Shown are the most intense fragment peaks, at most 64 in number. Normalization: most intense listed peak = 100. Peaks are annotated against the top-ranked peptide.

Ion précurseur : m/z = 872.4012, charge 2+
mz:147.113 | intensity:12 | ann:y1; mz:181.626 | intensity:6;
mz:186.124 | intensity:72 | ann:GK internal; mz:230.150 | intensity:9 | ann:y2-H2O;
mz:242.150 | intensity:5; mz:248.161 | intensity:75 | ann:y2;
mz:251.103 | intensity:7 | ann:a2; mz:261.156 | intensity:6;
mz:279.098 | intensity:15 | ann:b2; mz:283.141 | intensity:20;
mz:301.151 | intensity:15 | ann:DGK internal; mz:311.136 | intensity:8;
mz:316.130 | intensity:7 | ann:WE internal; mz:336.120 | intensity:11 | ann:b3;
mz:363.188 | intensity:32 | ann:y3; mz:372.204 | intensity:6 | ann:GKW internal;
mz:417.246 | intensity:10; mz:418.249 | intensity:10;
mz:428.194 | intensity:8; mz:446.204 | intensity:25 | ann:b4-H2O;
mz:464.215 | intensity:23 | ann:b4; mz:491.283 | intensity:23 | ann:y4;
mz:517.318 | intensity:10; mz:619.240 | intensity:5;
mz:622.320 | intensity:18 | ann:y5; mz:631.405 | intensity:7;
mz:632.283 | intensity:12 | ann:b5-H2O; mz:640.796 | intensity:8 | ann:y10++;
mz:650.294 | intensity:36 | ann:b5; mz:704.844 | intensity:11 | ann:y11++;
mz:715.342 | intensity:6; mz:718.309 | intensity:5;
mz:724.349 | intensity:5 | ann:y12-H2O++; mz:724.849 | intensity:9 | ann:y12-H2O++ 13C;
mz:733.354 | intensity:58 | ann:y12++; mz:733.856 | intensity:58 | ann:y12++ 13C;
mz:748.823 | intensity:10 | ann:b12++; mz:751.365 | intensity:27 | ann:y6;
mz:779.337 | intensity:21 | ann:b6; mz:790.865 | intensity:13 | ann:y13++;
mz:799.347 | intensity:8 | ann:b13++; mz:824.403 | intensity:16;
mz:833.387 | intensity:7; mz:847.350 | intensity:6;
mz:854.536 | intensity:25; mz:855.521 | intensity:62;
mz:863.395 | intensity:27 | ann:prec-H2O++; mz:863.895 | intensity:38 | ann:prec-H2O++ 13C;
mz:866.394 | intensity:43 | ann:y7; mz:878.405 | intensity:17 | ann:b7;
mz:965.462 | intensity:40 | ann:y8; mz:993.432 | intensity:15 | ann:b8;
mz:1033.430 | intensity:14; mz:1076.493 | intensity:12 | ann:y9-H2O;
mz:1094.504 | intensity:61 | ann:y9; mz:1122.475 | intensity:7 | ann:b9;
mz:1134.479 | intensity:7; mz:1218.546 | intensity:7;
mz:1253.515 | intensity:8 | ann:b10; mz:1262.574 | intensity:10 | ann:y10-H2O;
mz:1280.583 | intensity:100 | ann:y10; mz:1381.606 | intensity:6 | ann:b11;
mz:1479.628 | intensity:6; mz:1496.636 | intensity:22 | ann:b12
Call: YDGKWEVDEMKDTK
Confidence: 99%
PTMs: none | Monoisotopic mass: 1742.7822 Da | Precursor error: +3.3 ppm | Cleavages seen: 13 of 13 | Order not shown by the fragments: none

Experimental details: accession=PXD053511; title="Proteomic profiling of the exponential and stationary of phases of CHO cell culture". The sample derives from Cricetulus griseus. The proteins were cleaved with trypsin. The peptide ions were fragmented by HCD; the mass spectrometer was Orbitrap Eclipse.